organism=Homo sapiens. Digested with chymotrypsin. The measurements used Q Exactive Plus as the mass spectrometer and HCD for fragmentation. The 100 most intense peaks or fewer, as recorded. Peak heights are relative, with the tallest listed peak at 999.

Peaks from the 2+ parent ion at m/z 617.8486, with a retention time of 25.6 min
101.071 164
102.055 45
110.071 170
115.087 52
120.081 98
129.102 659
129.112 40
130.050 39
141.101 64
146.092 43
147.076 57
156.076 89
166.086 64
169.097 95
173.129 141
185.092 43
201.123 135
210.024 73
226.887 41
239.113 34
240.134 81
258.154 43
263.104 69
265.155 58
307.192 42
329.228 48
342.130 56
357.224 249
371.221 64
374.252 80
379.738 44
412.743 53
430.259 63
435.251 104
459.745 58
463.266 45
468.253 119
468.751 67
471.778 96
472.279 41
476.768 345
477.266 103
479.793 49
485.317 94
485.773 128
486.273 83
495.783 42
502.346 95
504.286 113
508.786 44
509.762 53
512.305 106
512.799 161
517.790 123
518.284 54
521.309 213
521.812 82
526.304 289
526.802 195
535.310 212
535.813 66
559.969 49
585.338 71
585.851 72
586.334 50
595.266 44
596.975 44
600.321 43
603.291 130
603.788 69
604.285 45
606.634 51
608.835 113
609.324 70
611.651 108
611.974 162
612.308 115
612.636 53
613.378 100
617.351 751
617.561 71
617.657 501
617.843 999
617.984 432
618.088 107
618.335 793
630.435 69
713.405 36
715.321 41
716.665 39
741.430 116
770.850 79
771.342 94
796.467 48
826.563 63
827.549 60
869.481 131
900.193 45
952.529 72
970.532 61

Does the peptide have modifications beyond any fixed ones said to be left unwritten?
No, none to report.

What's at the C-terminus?
Phenylalanine [F].

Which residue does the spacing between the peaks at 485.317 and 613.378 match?
With a residue mass of 128.059, glutamine (Q) matches the gap of 128.061.

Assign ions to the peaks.
Q immonium at 101.07, F immonium at 120.08, a1 at 129.11, y1 at 166.09, b2 at 258.15, y2 at 265.16, b5++ at 307.19, a3 at 329.23, b3 at 357.22, b6++ at 371.22, b7++ at 435.25, b8-H2O++ at 476.77, b8-H2O++ M+1 at 477.27, b4 at 485.32, b8++ at 485.77, b8++ M+1 at 486.27, b9-H2O++ at 526.30, b9-H2O++ M+1 at 526.80, b9++ at 535.31, b9++ M+1 at 535.81, parent-H2O++ at 608.84, parent-NH3++ at 609.32, b5 at 613.38, parent++ at 617.84, b6 at 741.43, b7 at 869.48, b8-H2O at 952.53, b8 at 970.53

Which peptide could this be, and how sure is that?
RTVKQQQTVF, almost certain